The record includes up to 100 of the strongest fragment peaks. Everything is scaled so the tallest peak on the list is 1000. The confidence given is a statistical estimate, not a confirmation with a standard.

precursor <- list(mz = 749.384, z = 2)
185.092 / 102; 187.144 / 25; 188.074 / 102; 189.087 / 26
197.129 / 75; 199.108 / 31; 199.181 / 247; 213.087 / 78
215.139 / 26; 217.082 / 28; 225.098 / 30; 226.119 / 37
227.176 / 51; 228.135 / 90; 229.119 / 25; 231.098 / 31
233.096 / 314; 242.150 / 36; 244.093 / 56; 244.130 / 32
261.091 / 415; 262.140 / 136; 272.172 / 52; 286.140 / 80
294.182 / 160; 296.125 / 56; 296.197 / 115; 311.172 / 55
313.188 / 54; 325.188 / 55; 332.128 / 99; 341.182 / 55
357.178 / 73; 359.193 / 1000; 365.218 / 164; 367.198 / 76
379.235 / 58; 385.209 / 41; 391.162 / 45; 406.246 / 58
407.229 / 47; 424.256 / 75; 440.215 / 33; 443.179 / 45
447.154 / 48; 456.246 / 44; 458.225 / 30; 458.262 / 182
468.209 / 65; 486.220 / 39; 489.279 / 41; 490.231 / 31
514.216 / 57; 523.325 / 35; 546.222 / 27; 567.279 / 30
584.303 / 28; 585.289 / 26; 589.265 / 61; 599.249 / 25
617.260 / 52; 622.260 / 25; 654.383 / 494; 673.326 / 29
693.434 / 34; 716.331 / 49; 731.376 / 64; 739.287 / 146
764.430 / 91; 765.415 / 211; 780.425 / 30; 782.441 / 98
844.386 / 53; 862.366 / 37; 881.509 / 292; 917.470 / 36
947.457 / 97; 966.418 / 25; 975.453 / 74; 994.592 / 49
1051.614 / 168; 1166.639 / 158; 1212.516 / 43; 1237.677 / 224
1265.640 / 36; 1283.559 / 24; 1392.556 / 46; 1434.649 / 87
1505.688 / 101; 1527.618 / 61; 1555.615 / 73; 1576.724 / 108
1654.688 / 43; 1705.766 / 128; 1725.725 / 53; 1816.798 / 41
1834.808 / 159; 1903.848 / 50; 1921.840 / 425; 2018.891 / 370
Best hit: MEADGLVQPVVPDK - almost certain, 99%
Calculated mass: 1496.7545 Da
Matched intensity: 54%
Bonds covered: 10 of 13
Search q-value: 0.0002
Protein: ABC transporter ATP-binding protein ARB1 (ARB1, P40024)
Protein positions: 363-376
Protein's organism: Saccharomyces cerevisiae
Order taken from the database: M1-E2, P9-V10, D13-K14
Marked peaks: 262.140 y2; 359.193 y3; 458.262 y4; 654.383 y6; 782.441 y7; 881.509 y8; 994.592 y9; 1051.614 y10; 1166.639 y11; 1237.677 y12; 261.091 b2; 332.128 b3; 447.154 b4; 617.260 b6; 716.331 b7; 844.386 b8; 244.130 y2-H2O; 341.182 y3-H2O; 764.430 y7-H2O; 765.415 y7-NH3; 599.249 b6-H2O; 233.096 a2; 589.265 a6; 185.092 internal PD-CO; 197.129 internal PV; 213.087 internal PD; 226.119 internal QP; 228.135 internal VQ; 244.093 internal ADG; 286.140 internal DGL; 296.197 internal PVV; 325.188 internal VQP; 357.178 internal ADGL; 385.209 internal DGLV; 424.256 internal VQPV

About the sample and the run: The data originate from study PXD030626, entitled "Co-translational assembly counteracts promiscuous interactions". Sample origin: Saccharomyces cerevisiae. Conditions of this sample: material: affinity pull-down eluate. Enzyme used for proteolysis: trypsin. MS/MS acquired on Orbitrap Fusion Lumos. Processing: isotope clusters collapsed and converted to charge 1; other peaks left as measured.